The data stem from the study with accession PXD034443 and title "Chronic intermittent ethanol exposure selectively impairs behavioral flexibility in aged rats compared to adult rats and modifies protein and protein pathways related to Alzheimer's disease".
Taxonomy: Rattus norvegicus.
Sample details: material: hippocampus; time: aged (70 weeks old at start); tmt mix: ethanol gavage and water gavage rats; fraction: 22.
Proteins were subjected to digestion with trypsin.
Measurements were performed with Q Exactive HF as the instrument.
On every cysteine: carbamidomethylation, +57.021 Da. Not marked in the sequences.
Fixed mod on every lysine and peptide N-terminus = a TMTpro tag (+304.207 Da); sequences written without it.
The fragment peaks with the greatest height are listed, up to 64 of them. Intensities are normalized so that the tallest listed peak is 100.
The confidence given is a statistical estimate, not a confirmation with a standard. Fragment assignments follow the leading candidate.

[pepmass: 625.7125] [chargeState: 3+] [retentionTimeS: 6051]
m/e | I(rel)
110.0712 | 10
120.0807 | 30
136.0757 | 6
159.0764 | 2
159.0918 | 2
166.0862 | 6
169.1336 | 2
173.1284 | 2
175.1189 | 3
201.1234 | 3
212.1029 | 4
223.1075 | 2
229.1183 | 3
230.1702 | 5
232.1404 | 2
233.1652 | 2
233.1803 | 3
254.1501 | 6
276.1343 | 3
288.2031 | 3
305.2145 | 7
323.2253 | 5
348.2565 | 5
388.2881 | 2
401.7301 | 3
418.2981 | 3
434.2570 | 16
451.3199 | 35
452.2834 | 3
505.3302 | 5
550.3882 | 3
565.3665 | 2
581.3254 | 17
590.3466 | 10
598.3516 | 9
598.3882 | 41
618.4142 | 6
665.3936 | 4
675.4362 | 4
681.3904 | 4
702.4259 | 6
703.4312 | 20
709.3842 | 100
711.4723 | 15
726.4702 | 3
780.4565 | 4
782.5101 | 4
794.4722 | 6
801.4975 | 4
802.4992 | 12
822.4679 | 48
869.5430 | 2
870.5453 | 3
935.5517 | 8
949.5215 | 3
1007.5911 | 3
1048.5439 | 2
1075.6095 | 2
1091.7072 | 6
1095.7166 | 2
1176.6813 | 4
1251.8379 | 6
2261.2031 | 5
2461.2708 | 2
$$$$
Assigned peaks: b3 (709.3842) | b4 (822.4679) | y2 (598.3882) | y1 (451.3199) | immonium F (120.0807) | b2 (581.3254) | b1 (434.2570) | y3 (711.4723) | b5 (935.5517) | cleaved tag (305.2145) | a4 (794.4722) | a3 (681.3904) | y4 (782.5101) | FQ internal (276.1343) | b7-H2O (1075.6095) | y5 (869.5430) | AS internal (159.0764)
Match: EFQLLASALFK (0.99)
Chemical formula: C77[13C]14H145N15[15N]4O22 | Matched intensity: 62% | Bond coverage: 10 of 10 | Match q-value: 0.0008 | From protein: Muskelin (Mkln1, Q99PV3) | Location: 677-687 | Organism: Rattus norvegicus | Precursor neutral mass: 1874.116 Da